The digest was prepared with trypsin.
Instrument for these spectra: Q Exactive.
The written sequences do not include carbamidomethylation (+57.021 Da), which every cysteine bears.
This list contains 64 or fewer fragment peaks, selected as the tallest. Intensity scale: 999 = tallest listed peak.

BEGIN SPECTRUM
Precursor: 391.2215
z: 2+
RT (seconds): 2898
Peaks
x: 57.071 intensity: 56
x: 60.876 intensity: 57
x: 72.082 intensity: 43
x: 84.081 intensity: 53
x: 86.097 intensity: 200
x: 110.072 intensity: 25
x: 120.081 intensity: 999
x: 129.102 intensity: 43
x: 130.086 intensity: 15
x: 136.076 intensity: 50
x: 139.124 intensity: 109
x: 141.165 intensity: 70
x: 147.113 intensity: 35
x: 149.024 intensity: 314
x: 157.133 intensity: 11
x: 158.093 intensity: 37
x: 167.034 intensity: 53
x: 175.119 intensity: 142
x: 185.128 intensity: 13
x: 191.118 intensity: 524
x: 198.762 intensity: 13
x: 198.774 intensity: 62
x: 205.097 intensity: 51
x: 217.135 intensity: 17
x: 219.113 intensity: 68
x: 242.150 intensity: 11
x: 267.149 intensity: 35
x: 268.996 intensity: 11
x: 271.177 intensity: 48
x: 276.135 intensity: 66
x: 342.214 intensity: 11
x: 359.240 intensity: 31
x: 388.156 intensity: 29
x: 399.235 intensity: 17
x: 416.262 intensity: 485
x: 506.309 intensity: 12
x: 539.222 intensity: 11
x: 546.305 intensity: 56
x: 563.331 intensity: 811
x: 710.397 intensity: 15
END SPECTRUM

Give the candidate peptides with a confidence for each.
{"AFFGALR": 0.99}

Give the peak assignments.
immonium L/I 86.10; immonium F 120.08; internal-AL-CO 157.13; y1-NH3 158.09; y1 175.12; internal-AL 185.13; a2 191.12; internal-FG 205.10; b2 219.11; internal-GAL 242.15; y2-NH3 271.18; internal-FGA 276.14; y3-NH3 342.21; y3 359.24; y4-NH3 399.24; y4 416.26; y5-NH3 546.31; y5 563.33; y6 710.40

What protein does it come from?
ABC transporter permease (FUT82_09540, A0A0B7GT25, Treponema phagedenis), residues 255 to 261 (other genes whose proteins hold it: 1).

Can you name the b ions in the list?
b2.

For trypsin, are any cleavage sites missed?
Zero.